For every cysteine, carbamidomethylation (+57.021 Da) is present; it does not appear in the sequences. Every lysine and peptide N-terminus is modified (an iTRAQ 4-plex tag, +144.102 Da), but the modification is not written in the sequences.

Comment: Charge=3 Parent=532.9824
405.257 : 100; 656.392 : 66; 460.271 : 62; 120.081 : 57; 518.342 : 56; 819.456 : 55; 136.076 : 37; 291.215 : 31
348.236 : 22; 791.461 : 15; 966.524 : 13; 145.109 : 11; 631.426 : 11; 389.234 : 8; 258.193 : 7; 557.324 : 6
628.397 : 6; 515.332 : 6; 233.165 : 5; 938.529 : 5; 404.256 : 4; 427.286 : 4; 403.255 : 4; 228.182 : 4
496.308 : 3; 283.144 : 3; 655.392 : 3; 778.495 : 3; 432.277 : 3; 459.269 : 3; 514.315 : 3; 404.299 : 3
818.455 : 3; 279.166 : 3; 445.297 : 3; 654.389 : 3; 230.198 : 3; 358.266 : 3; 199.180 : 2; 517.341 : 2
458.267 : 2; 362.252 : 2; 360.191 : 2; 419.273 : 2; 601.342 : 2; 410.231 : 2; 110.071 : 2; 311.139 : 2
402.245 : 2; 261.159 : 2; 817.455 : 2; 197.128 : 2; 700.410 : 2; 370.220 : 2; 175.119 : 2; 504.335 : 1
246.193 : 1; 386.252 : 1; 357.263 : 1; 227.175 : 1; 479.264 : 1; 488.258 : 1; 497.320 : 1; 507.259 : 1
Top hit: IMAPVYFILGGK
Match confidence: very strong
Runners-up: none in contention
Modifications: only the fixed ones; Calculated mass: 1595.9353 Da; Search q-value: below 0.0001; Species: Mus musculus; Neutral mass: 1595.925 Da
Explained peaks:
mz,ion
291.215,y1
348.236,y2
405.257,y3
518.342,y4
631.426,y5
778.495,y6
258.193,b1
389.234,b2
460.271,b3
557.324,b4
656.392,b5
819.456,b6
966.524,b7
230.198,a1
432.277,a3
628.397,a5
791.461,a6
938.529,a7
197.128,internal-PV
199.180,internal-IL-CO
227.175,internal-IL
233.165,internal-FI-CO
261.159,internal-FI
283.144,internal-YF-CO
311.139,internal-YF
360.191,internal-PVY
507.259,internal-PVYF
120.081,imm. F
136.076,imm. Y
145.109,intact tag

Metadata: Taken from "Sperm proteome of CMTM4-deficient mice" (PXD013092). Organism: Mus musculus. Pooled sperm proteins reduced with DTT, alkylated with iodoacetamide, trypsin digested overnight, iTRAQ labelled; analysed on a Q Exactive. The sample: material: sperm; itraq mix: Cmtm4 knockout and wild type. Proteins were cut into peptides with trypsin. Instrument | Q Exactive.